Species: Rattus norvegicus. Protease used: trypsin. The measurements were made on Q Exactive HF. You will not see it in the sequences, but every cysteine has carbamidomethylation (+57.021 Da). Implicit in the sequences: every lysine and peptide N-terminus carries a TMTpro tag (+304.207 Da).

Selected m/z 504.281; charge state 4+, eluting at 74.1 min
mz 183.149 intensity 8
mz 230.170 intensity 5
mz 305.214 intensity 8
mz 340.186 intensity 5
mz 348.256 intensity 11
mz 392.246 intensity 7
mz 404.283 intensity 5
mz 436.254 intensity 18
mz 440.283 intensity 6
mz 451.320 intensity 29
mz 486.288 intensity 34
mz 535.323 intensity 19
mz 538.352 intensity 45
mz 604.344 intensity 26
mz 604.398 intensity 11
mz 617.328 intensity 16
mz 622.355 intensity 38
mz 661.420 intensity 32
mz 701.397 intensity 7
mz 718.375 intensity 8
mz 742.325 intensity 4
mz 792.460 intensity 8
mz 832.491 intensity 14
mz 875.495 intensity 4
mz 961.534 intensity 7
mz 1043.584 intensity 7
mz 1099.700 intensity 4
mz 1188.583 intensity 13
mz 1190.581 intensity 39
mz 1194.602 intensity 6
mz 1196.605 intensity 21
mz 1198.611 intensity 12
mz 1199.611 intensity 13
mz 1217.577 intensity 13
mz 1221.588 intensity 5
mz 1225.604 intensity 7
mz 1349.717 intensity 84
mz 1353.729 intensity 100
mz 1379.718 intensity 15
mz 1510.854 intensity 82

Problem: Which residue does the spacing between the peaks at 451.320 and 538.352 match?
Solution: gap=87.032; residue=serine (S); residue mass=87.032

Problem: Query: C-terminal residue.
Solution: That is lysine (K).

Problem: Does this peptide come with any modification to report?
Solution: No, none.

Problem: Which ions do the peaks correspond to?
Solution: 451.320 (y1+ +K) | 538.352 (y2+ +S) | 436.254 (b1+ +M) | 535.323 (b2+ +V) | 622.355 (b3+ +S) | 832.491 (b5+ +PI) | 961.534 (b6+ +E) | 604.344 (b3-H2O+) | 701.397 (b4-H2O+) | 340.186 (int(PIE)) | 305.214 (cleaved tag)

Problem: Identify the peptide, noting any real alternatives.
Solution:
1. MVSPIESAEDLSK - very strong